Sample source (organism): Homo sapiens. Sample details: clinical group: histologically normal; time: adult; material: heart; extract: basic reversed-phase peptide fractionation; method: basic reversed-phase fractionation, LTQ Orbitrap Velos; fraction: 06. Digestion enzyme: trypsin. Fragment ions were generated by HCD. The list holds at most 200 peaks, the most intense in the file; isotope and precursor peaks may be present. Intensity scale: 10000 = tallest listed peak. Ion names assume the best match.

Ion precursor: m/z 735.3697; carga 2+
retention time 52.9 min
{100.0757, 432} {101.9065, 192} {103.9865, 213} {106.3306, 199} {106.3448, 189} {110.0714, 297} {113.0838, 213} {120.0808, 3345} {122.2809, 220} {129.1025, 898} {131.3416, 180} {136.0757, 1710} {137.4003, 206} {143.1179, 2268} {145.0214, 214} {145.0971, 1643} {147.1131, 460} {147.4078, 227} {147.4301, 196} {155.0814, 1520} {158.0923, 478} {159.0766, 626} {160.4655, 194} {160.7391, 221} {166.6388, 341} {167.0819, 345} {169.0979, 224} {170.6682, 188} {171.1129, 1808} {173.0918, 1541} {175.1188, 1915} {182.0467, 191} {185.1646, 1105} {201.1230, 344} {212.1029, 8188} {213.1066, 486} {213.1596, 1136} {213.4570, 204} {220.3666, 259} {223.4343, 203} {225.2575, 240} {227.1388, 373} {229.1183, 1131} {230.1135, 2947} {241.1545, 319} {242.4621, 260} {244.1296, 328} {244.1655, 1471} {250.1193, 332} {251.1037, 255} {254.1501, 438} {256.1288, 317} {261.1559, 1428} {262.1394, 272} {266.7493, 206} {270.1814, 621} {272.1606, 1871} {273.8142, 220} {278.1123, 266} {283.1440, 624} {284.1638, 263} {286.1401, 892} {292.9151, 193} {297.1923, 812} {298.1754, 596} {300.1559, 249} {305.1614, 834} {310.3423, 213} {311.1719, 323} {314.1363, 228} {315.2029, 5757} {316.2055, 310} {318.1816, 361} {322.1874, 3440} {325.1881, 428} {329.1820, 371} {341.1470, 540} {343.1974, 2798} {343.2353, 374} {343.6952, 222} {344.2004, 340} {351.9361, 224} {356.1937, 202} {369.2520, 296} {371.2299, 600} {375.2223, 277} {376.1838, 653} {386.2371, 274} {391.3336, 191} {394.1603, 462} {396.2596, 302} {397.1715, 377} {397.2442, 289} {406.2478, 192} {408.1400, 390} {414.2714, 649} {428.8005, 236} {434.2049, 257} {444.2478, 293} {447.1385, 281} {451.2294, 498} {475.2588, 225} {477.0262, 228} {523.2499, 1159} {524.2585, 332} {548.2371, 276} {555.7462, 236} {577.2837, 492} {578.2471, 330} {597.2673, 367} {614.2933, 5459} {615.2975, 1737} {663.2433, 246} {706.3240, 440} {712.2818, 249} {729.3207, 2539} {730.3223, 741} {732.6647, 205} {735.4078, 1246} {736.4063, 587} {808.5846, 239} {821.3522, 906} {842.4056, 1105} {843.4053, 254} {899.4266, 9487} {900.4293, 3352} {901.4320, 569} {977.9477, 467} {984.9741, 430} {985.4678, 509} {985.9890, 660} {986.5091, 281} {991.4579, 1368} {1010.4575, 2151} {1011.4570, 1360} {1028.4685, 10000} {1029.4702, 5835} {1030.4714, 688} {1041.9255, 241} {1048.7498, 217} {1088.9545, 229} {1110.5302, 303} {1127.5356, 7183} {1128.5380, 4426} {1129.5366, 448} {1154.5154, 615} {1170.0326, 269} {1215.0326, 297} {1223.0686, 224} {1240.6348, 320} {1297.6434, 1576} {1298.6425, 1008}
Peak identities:
175.1188: y(1) +R
322.1874: y(2) +F
451.2294: y(3) +Q(+0.98)
614.2933: y(4) +Y
729.3207: y(5) +D
842.4056: y(6) +L
899.4266: y(7) +G
1028.4685: y(8) +E
1127.5356: y(9) +V
1297.6434: y(11) +GL
173.0918: b(2) +AT
230.1135: b(3) +G
343.1974: b(4) +L
158.0923: y(1)-NH3
305.1614: y(2)-NH3
434.2049: y(3)-NH3
597.2673: y(4)-NH3
1010.4575: y(8)-H2O
155.0814: b(2)-H2O
212.1029: b(3)-H2O
325.1881: b(4)-H2O
145.0971: a(2)
315.2029: a(4)
143.1179: int. GL-CO
159.0766: int. TG
171.1129: int. GL
185.1646: int. LV-CO
201.1230: int. VE-CO
213.1596: int. LV
229.1183: int. VE
254.1501: int. TGL-H2O
270.1814: int. GLV
272.1606: int. TGL
286.1401: int. VEG
300.1559: int. EGL
371.2299: int. TGLV
408.1400: int. DYQ(+0.98)
120.0808: immonium F
136.0757: immonium Y
213.1066: b(3)-H2O isotope
316.2055: a(4) isotope
344.2004: b(4) isotope
615.2975: y(4) isotope
730.3223: y(5) isotope
843.4053: y(6) isotope
900.4293: y(7) isotope
901.4320: y(7) 2nd isotope
1011.4570: y(8)-H2O isotope
1029.4702: y(8) isotope
1030.4714: y(8) 2nd isotope
1128.5380: y(9) isotope
1129.5366: y(9) 2nd isotope
1298.6425: y(11) isotope
Peptide matches:
1) ATGLVEGLDYQ(+0.98)FR - 0.99
Modified residues: deamidation on Q11; Chemical formula: C66H100N16O22; Monoisotopic mass: 1468.7198 Da; Species: Homo sapiens; Observed mass: 1468.725 Da; Residues the ladder does not order: A1-T2